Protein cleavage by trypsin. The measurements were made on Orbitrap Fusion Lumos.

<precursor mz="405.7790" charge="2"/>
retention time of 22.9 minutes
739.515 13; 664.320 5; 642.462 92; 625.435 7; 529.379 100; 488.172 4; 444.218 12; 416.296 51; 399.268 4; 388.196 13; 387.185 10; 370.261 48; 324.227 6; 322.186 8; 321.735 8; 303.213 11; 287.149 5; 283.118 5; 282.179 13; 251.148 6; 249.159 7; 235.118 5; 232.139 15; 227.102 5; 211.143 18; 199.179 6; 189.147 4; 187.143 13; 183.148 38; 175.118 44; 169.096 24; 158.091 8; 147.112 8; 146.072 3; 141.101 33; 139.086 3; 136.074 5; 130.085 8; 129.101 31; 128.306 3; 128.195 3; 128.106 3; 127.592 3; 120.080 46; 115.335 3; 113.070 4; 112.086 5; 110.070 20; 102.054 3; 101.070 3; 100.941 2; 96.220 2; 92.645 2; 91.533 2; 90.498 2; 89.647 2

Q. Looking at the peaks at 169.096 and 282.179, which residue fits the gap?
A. Peak-to-peak difference 113.083; matches leucine or isoleucine (L/I), residue mass 113.084.

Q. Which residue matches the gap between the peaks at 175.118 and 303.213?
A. The gap equals 128.095 and corresponds to lysine (K), which has a residue mass of 128.095.

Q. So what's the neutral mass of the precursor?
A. Result 809.543 Da; calc: (m/z − 1.00728) × 2.

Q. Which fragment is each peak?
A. y1 (175.12) | y2 (303.21) | y3 (416.30) | y4 (529.38) | y5 (642.46) | y5²⁺ (321.74) | y6 (739.52) | y6²⁺ (370.26) | b2 (169.10) | b3 (282.18) | y1-NH3 (158.09) | y3-NH3 (399.27) | y5-NH3 (625.44) | a2 (141.10) | int PL-CO (183.15) | int PL (211.14) | int PLI (324.23) | immonium R-NH3 (112.09)

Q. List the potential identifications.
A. {"APLILKR": 0.99}